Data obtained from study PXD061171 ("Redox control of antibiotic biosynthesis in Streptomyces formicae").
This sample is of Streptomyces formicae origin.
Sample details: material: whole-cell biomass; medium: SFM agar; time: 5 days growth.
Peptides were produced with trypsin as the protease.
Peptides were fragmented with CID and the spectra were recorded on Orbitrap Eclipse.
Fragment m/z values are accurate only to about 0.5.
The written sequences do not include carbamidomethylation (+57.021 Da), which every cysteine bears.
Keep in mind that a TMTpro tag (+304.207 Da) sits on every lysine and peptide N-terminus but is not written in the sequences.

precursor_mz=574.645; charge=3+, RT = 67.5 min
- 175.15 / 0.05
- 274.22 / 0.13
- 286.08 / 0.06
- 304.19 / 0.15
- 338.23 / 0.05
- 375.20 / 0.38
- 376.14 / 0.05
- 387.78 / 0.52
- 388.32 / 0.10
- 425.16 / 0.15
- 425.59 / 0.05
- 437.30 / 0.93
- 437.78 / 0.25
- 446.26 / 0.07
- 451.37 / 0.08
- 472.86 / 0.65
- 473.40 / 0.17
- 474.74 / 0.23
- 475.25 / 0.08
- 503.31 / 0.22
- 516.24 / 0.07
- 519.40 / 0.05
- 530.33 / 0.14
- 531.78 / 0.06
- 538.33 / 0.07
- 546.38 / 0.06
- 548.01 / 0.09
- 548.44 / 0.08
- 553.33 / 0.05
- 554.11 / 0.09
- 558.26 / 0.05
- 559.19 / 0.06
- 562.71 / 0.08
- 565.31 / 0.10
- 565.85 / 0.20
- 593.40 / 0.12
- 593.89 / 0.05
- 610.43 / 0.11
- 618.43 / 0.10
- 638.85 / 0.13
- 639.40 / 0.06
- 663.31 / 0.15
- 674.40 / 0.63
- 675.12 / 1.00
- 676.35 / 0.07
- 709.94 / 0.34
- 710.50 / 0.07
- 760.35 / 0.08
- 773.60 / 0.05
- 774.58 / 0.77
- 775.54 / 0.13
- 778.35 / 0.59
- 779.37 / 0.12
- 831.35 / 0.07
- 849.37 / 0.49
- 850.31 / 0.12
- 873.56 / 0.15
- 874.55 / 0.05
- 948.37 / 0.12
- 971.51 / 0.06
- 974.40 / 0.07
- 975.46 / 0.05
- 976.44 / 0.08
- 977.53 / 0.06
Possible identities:
  TIVGVVADCGAAER | 0.99
Calculated monoisotopic mass: 1720.9103 Da
Cleavages seen: 11 of 13
Precursor neutral mass: 1720.913 Da
Order not shown by the fragments: T1-I2, G4-V5
Ions assigned: y1 at 175.15; y2-H2O at 286.08; y2 at 304.19; y3 at 375.20; y3 M+1 at 376.14; b5^2 at 387.78; y8^2 at 425.16; b6^2 at 437.30; y4 at 446.26; b7^2 at 472.86; y9^2 at 474.74; y5 at 503.31; b2 at 519.40; b8^2 at 530.33; y12-H2O^2 at 593.40; b9^2 at 610.43; b3 at 618.43; b10^2 at 638.85; y6 at 663.31; b11^2 at 674.40; b12^2 at 709.94; y7-H2O at 760.35; b13^2 or b5 at 774.58; y7 at 778.35; y7 M+1 at 779.37; y8-H2O at 831.35; y8 at 849.37; y8 M+1 at 850.31; b6 at 873.56; b6 M+1 at 874.55; y9 at 948.37